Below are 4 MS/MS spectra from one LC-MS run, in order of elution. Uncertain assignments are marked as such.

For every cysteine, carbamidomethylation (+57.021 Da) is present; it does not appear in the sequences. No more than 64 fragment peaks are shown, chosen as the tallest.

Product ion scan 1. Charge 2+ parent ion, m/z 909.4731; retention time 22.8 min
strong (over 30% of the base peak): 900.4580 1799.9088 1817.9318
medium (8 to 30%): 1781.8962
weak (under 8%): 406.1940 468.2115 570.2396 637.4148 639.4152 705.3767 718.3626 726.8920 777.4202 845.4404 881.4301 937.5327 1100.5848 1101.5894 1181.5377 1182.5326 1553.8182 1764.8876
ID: QHTTHLYANDHLIVR, highly likely
Intensity explained: 62%; Residues whose order the peaks leave open: H2-T4, H5-L6, A8-D10, H11-R15
Identified fragments: 1817.9318 precursor+, 900.4580 precursor-H2O++, 637.4148 y5+, 937.5327 y8+, 845.4404 y14++, 718.3626 b6+, 1101.5894 y9+ iso1, 1100.5848 y9+, 881.4301 b7+, 1181.5377 b10+, 1182.5326 b10+ iso1, 468.2115 b4+

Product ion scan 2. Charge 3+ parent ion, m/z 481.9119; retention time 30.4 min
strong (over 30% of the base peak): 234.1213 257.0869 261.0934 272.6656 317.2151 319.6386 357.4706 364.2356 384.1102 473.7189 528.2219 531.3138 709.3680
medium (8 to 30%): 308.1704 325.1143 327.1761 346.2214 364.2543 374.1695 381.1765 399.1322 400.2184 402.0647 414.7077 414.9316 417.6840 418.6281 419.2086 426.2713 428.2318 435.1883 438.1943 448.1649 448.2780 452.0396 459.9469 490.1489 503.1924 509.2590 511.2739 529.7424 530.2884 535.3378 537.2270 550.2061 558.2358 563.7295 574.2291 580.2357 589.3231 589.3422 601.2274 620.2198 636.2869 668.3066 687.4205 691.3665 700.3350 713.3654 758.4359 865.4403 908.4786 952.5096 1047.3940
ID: LLHPTM[Oxidation]M[Oxidation]GDVLGK, more likely than not
Identified fragments: 709.3680 b6+, 364.2356 b3+, 531.3138 y5+, 272.6656 b5-H2O++, 317.2151 y3+, 691.3665 b6-H2O+, 346.2214 b3-H2O+

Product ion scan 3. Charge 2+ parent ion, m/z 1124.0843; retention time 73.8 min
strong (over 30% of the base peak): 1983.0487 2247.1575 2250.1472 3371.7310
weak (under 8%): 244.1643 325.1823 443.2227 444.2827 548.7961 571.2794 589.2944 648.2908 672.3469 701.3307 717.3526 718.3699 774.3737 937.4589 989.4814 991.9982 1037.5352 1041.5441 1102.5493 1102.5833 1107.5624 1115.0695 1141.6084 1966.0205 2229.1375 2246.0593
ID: YTPVQQGPLGVAVTYGGDSIPK, highly likely
Intensity explained: 61%; Residues whose order the peaks leave open: Y1-T2, P3-Q5, P8-V11, A12-V13, T14-D18, S19-I20, P21-K22
Identified fragments: 2247.1575 precursor+, 1983.0487 y20+, 774.3737 b7+, 1107.5624 y11+, 1115.0695 precursor-H2O++, 717.3526 b6+, 589.2944 b5+, 937.4589 y9+, 443.2227 b4-H2O+, 1966.0205 y20-NH3+, 444.2827 y4+, 244.1643 y2+, 571.2794 b5-H2O+

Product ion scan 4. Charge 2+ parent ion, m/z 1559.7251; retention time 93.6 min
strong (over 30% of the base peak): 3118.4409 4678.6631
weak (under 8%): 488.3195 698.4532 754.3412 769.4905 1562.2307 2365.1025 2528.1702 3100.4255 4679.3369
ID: FTDNLYPFFNNCLETNDEDAPIVLTR, about even
Identified fragments: 3118.4409 precursor+, 754.3412 b6+, 698.4532 y6+, 2365.1025 y20+, 2528.1702 y21+, 769.4905 y7+, 488.3195 y4+

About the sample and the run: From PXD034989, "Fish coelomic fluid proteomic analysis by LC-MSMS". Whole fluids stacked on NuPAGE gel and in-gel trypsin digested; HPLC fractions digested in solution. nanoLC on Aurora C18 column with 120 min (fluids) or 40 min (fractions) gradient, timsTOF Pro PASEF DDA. The enzyme used for digestion was trypsin. For these measurements the instrument was timsTOF Pro.